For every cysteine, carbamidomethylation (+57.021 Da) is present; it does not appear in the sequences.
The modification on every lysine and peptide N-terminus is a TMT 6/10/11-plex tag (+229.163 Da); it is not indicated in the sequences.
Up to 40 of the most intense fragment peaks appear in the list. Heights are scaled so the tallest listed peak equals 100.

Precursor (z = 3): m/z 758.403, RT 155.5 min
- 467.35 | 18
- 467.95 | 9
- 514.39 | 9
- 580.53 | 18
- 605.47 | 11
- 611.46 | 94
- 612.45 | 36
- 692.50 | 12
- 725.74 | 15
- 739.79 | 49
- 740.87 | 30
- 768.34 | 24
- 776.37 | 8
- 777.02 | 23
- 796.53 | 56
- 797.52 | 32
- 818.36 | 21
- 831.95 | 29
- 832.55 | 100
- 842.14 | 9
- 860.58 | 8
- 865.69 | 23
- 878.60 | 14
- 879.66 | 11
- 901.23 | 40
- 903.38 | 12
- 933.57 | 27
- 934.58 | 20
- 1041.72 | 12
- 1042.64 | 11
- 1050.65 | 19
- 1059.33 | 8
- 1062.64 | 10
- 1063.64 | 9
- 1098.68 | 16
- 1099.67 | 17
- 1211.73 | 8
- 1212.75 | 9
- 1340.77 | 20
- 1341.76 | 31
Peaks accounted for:
514.39  y4
611.46  y5
796.53  y7
933.57  y8
467.35  y8++
1062.64  y9
605.47  b3
692.50  b4
878.60  b5
1098.68  b7
1211.73  b8
1340.77  b9
739.79  b10++
768.34  b11++
831.95  b12++
860.58  b5-H2O
612.45  y5 M+1
797.52  y7 M+1
934.58  y8 M+1
Leading candidate: YLVSWYGLEHGQPPIER
Certainty: 99%
Formula: C104[13C]4H158N25[15N]O28
Explained intensity: 53%
Bond coverage: 10 of 16
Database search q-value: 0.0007
Protein match: Ubiquitin carboxyl-terminal hydrolase 11 (USP11, P51784)
Neutral mass: 2272.187 Da
Peptide ends: one end was not made by the enzyme
Order taken from the database: Y1-V3, Y6-G7, P14-R17

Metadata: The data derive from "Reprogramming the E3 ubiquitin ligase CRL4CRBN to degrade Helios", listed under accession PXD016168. The sample analysed here came from Homo sapiens. Recorded for this sample: run type: fraction series; strain: Jurkat; material: cells; health: T-cell acute lymphoblastic leukemia cell line; time: 4 hours; tmt channels: vehicle (DMSO) x3, ALV1 1 µM, ALV2 1 µM; fraction: 16. Proteins were digested with trypsin. Spectra were recorded on Orbitrap Fusion Lumos using CID fragmentation. Expect fragment mass errors of up to 0.5 m/z.